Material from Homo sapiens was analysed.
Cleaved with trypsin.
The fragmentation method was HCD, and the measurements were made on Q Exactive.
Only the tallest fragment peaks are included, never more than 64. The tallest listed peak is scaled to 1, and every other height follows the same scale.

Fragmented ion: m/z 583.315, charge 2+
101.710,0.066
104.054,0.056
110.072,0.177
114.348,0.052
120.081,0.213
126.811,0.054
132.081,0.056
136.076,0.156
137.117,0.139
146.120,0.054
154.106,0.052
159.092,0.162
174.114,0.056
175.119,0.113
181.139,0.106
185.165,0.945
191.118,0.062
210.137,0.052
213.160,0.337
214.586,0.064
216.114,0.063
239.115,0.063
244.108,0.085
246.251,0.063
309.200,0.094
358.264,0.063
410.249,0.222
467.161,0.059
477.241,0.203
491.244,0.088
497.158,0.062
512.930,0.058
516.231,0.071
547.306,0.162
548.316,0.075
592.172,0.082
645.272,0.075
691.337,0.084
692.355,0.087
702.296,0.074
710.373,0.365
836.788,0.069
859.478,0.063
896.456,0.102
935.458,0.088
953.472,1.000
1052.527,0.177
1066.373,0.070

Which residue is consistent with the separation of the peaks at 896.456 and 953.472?
With a residue mass of 57.021, glycine (G) matches the gap of 57.016.

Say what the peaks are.
y3 +GPK[Label:13C(6)15N(2)] 309.200; y4 +T 410.249; y5 +H 547.306; y6 +Y 710.373; y7 +W 896.456; y8 +G 953.472; y8++ 477.241; y9 +V 1052.527; b2 +IV 213.160; y1-H2O 137.117; y6-H2O 692.355; y8-H2O 935.458; a2 185.165; int GW-CO 216.114; int HT 239.115; int GW 244.108; Imm-H 110.072; Imm-Y 136.076; Imm-W 159.092

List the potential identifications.
IVGWYHTGPK[Label:13C(6)15N(2)] [almost certain]

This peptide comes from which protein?
26S proteasome non-ATPase regulatory subunit 7 (PSMD7, P51665), residues 91 to 100.

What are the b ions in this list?
b2.